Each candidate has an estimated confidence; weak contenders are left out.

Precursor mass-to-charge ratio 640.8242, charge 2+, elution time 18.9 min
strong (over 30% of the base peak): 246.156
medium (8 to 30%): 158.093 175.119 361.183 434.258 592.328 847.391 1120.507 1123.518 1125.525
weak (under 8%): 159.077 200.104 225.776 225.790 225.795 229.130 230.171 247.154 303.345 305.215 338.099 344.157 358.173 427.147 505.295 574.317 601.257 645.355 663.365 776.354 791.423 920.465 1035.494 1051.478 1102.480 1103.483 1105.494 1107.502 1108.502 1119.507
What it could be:
* [+304.2071]-EASAQEDAR - 99%
PTMs: a TMTpro tag on the N-terminus
Formula: C45[13C]7H86N14[15N]2O21
Monoisotopic mass: 1279.6329 Da
Matched intensity: 70%
Observed mass: 1279.634 Da
Order not fixed by the main ion series: none
Fragment ions:
158.093  y1-NH3
159.077  int. AS
175.119  y1
200.104  int. AQ
229.130  y2-NH3
246.156  y2
305.215  tag ion
344.157  y3-NH3
358.173  int. ASAQ
361.183  y3
434.258  b1
505.295  b2
574.317  b3-H2O
592.328  b3
601.257  y5-NH3
645.355  b4-H2O
663.365  b4
776.354  y7
791.423  b5
847.391  y8
920.465  b6
1035.494  b7

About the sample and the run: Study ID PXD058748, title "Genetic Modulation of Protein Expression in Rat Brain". Organism(s): Rattus norvegicus. Experimental condition: material: whole brain. Proteins were proteolysed with trypsin. Spectra from Orbitrap Fusion, fragmentation method HCD.